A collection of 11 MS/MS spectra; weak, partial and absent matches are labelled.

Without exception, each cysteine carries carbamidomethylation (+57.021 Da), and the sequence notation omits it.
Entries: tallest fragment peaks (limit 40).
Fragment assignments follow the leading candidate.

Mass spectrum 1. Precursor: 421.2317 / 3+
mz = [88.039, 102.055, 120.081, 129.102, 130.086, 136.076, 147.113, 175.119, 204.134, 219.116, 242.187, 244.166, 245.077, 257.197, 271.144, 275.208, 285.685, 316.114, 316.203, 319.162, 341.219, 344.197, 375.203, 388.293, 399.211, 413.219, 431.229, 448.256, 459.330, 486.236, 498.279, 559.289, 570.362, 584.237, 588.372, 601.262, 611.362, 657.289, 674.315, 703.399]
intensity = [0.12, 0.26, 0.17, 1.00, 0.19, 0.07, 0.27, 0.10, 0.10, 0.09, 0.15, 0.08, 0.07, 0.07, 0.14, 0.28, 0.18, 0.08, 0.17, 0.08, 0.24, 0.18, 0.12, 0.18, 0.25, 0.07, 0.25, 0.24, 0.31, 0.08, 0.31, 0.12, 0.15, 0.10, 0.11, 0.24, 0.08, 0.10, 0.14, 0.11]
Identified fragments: none made
Suggested sequence: no reliable match
Observed mass: 1260.673 Da

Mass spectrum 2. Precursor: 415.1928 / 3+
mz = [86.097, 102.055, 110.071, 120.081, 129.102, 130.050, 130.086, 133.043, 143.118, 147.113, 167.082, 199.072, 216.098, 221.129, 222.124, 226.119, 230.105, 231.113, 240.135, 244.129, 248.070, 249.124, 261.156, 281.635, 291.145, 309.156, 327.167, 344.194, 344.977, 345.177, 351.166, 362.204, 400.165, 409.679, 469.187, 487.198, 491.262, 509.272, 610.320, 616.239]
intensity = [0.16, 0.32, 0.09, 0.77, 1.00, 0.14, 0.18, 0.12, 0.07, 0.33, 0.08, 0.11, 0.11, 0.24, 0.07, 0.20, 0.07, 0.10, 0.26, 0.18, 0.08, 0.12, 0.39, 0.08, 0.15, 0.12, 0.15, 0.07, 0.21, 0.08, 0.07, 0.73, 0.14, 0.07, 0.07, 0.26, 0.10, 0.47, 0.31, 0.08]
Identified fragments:
  147.113 y1 +K
  261.156 y2 +N
  362.204 y3 +T
  130.050 b1 +(+42.01)-S
  129.102 y1-H2O
  130.086 y1-NH3
  244.129 y2-NH3
  344.194 y3-H2O
  345.177 y3-NH3
  230.105 y4-H2O++
  102.055 a1
  86.097 imm L/I
Suggested sequence: (+42.01)-SIIS(+79.97)MLDTNK, probability 0.85; or (+42.01)-S(+79.97)IISMLDTNK, probability 0.05
The site of the modification is ambiguous.
Theoretical neutral mass: 1242.5567 Da
Matched intensity: 44%
Observed mass: 1242.557 Da

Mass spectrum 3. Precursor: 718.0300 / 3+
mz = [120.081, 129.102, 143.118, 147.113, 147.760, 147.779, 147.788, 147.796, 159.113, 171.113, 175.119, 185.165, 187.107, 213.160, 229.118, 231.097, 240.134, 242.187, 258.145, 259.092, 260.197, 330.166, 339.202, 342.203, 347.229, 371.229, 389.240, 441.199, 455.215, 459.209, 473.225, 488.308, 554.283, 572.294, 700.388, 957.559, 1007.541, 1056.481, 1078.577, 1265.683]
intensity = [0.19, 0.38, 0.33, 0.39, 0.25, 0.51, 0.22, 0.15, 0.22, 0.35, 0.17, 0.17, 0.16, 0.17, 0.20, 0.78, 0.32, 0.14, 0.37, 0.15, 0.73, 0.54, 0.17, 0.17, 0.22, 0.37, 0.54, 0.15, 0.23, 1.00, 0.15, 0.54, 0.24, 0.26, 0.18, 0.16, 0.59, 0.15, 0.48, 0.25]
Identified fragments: none made
Suggested sequence: no confident match
Observed mass: 2151.068 Da

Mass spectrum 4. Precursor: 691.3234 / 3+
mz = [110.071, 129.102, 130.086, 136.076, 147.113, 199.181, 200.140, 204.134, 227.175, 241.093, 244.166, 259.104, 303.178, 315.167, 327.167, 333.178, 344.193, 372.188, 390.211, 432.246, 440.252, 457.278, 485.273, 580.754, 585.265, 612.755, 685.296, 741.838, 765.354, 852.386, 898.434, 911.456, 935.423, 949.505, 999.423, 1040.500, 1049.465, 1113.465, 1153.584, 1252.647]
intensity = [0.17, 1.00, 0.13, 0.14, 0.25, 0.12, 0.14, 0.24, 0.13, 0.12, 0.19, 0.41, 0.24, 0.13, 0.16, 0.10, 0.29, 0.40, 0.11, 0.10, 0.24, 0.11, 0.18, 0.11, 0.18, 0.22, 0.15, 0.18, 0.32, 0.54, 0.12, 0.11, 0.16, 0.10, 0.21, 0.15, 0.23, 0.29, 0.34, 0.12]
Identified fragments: none made
Suggested sequence: unassigned
Observed mass: 2070.948 Da

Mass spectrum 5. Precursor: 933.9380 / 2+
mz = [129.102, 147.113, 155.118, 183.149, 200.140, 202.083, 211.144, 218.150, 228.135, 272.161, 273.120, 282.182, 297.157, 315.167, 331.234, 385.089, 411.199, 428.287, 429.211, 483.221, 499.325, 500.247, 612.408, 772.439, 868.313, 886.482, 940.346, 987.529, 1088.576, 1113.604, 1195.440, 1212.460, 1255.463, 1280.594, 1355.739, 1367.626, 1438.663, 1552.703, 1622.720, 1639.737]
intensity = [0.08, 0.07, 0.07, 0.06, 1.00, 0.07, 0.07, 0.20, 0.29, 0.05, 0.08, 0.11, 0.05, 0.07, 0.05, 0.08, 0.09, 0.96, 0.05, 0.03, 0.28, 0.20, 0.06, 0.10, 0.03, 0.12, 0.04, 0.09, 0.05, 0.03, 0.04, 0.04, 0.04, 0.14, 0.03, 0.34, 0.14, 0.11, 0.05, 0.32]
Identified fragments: none made
Suggested sequence: unidentified
Observed mass: 1865.861 Da

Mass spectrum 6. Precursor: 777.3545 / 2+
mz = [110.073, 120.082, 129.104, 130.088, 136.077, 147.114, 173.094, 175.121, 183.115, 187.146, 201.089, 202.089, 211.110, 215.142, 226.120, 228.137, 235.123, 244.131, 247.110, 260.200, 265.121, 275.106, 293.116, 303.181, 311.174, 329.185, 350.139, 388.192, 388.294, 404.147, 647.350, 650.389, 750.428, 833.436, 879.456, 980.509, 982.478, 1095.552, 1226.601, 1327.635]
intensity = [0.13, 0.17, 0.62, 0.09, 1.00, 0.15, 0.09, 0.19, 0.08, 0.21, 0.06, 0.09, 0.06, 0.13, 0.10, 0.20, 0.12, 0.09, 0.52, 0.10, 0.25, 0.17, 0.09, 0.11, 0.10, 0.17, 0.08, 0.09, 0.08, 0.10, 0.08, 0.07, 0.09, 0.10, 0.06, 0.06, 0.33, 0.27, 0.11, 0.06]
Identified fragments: none made
Suggested sequence: not identified
Observed mass: 1552.694 Da

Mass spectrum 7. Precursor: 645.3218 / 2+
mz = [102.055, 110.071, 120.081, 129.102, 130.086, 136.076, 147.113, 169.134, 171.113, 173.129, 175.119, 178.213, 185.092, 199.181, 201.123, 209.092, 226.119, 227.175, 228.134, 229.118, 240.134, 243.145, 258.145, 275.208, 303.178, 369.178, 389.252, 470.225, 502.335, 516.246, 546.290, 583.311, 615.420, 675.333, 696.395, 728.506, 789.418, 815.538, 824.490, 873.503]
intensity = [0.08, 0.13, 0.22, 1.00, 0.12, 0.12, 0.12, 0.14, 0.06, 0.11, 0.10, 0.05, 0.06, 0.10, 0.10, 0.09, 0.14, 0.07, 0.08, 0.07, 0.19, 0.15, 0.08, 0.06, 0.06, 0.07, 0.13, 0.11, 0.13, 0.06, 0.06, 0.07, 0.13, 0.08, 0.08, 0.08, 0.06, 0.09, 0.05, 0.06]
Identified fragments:
  147.113 y1 +K
  275.208 y2 +K
  389.252 y3 +N
  502.335 y4 +I
  615.420 y5 +L
  129.102 y1-H2O
  130.086 y1-NH3
  102.055 imm E
  136.076 imm Y
Suggested sequence: KSSY(+79.97)ELINKK, probability 0.65; or KS(+79.97)SYELINKK, probability 0.15; or KSS(+79.97)YELINKK, probability 0.15
The site of the modification is ambiguous.
Observed mass: 1288.629 Da

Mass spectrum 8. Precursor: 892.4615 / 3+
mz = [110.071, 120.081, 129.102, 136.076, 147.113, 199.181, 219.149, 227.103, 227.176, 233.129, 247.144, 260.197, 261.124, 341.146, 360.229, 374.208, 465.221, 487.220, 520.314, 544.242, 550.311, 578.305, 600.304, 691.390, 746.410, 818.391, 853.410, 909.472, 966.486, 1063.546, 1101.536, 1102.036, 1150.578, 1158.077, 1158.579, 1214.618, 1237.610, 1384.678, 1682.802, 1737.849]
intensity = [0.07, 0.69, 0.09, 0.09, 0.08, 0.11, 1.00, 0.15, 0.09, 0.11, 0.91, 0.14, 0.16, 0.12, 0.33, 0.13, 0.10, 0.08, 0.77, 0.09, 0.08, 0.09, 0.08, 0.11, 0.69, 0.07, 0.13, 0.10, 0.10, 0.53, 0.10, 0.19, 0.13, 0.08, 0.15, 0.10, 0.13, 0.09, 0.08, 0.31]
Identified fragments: none made
Suggested sequence: unidentified
Observed mass: 2674.363 Da

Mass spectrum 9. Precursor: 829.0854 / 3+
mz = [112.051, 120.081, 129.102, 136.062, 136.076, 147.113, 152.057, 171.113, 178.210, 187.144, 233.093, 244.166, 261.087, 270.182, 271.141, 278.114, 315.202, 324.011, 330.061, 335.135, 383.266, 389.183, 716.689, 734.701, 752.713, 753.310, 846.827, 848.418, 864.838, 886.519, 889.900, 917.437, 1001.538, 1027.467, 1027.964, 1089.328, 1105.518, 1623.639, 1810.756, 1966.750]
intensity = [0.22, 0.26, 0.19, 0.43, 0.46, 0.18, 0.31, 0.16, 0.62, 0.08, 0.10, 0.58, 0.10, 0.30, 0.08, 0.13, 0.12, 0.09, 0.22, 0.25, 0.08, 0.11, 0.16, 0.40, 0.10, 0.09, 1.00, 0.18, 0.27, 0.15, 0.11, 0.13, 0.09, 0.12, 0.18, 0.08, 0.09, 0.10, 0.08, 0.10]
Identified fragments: none made
Suggested sequence: unknown
Observed mass: 2484.234 Da

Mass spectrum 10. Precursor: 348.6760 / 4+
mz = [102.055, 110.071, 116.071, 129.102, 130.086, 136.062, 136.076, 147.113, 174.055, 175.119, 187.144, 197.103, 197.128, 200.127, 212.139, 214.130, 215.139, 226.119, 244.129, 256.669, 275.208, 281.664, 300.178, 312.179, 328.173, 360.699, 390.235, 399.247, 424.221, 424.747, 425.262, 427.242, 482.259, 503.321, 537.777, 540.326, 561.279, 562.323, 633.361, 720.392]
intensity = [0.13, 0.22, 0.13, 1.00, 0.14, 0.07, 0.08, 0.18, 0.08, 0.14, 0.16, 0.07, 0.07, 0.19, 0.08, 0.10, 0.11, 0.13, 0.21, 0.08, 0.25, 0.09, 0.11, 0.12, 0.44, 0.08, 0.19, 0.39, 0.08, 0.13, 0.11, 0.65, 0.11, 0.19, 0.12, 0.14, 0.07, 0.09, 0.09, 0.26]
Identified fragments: none made
Suggested sequence: not identified
Observed mass: 1390.675 Da

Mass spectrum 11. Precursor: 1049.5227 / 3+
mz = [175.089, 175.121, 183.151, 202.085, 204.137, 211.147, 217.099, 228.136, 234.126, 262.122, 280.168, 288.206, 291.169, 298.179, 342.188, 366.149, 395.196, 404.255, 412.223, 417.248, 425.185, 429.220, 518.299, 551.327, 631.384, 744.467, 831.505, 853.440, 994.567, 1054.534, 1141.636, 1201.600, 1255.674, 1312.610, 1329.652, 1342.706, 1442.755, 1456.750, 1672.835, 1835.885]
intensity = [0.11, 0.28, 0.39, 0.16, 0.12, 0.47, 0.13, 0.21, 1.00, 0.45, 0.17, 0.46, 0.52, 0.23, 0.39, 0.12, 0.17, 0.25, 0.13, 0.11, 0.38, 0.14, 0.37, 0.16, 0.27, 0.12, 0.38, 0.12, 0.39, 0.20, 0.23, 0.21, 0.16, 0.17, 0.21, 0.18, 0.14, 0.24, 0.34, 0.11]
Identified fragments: none made
Suggested sequence: not identified
Observed mass: 3145.546 Da

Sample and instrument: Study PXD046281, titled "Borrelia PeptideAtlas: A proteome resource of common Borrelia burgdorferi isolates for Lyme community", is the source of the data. This one is from Borreliella burgdorferi. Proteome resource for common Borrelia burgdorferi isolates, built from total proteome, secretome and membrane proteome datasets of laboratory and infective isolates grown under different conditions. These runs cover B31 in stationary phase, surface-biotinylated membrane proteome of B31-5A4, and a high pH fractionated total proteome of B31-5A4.